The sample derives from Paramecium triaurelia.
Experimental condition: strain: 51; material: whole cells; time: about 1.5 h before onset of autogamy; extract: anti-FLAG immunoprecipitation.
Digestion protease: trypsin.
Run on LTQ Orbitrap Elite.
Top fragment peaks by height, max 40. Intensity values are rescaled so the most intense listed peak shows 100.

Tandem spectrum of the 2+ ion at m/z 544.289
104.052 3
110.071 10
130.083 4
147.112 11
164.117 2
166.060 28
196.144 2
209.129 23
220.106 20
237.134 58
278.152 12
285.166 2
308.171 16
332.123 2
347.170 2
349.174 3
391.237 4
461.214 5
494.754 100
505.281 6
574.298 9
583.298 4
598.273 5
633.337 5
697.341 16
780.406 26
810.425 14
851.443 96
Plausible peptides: {"VHAFQNLMK": "99%"}
Mods: none
Elemental formula: C49H78N14O12S
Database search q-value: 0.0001
Measured neutral mass: 1086.563 Da
Peaks accounted for: 494.754 [y8²⁺] | 851.443 [y7] | 237.134 [b2] | 780.406 [y6] | 697.341 [b6] | 308.171 [b3] | 810.425 [b7] | 278.152 [y2] | 147.112 [y1] | 110.071 [imm(H)] | 505.281 [y4] | 633.337 [y5] | 461.214 [internal AFQN] | 583.298 [b5] | 391.237 [y3] | 104.052 [imm(M)] | 349.174 [b6²⁺] | 347.170 [internal AFQ]